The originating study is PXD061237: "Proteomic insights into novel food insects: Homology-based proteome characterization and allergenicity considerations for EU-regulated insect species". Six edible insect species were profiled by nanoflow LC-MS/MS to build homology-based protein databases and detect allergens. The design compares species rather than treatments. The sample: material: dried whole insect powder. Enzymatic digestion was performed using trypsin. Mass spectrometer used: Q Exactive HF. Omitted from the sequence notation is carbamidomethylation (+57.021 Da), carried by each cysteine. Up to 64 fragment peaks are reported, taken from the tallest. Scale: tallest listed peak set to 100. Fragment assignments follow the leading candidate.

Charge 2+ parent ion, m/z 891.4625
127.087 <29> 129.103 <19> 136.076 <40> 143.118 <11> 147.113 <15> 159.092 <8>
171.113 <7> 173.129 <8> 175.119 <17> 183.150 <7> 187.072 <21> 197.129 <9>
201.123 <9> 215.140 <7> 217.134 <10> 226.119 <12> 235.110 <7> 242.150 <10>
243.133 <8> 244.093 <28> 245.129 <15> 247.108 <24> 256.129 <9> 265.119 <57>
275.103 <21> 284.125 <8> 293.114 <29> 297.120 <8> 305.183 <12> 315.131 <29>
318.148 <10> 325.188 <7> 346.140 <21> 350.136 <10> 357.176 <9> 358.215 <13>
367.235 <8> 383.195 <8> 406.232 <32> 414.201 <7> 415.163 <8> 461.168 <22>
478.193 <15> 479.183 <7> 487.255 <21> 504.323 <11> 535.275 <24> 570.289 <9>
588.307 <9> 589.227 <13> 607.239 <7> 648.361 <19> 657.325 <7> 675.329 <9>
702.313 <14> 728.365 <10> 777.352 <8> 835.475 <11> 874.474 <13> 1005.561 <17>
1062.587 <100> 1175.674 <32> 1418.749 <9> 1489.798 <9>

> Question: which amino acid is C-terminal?
Lysine (K).

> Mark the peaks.
  147.113 y1 +K
  305.183 y3 +SA
  406.232 y4 +T
  535.275 y5 +E
  648.361 y6 +L
  1005.561 y9 +IPF
  1062.587 y10 +G
  1175.674 y11 +L
  1418.749 y13 +DQ
  1489.798 y14 +A
  293.114 b2 +EY
  479.183 b4 +AD
  607.239 b5 +Q
  777.352 b7 +LG
  129.103 y1-H2O
  201.123 y2-NH3
  874.474 y8-H2O
  275.103 b2-H2O
  346.140 b3-H2O
  461.168 b4-H2O
  589.227 b5-H2O
  702.313 b6-H2O
  265.119 a2
  143.118 int(LG-CO)
  171.113 int(LG)
  187.072 int(AD)
  215.140 int(LE-CO)
  217.134 int(PF-CO)
  235.110 int(YA)
  242.150 int(QL)
  243.133 int(LE)
  244.093 int(DQ)
  245.129 int(PF)
  315.131 int(ADQ)
  350.136 int(YAD)
  357.176 int(DQL)
  358.215 int(IPF)
  414.201 int(DQLG)
  478.193 int(YADQ)
  487.255 int(PFLE)
  588.307 int(PFLET)
  136.076 imm Y

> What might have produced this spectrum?
- EYADQLGIPFLETSAK, almost certain

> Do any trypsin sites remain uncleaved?
No site was missed.

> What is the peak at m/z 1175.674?
At m/z 1175.674: y11, corresponding to the last 11 residues (LGIPFLETSAK), charge 1+.

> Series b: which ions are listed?
b2, b4, b5 and b7.

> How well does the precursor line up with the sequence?
Computed m/z 891.4514, giving +12.4 ppm error.